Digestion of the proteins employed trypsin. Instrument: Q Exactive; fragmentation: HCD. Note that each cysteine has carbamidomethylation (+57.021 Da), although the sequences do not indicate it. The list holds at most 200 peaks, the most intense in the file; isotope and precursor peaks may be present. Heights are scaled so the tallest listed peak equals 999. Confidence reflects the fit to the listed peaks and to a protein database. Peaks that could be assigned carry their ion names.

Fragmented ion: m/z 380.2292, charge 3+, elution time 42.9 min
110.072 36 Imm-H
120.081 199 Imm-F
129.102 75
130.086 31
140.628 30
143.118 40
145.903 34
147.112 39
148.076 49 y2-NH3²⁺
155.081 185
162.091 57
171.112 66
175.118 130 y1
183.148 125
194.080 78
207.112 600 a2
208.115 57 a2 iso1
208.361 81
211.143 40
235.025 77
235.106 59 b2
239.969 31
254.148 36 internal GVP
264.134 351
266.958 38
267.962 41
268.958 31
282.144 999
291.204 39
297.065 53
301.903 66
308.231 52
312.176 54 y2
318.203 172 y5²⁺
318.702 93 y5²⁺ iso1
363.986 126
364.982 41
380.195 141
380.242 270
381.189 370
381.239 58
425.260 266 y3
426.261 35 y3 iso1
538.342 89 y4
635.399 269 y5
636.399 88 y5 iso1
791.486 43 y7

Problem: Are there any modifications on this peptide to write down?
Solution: No reportable modification.

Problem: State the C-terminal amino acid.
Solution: Arginine, i.e. R.

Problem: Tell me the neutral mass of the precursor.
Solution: Multiplying (m/z − 1.00728) by 3 gives a neutral mass of 1137.666 Da.

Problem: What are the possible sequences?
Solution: SFLGVPIIHR (99%)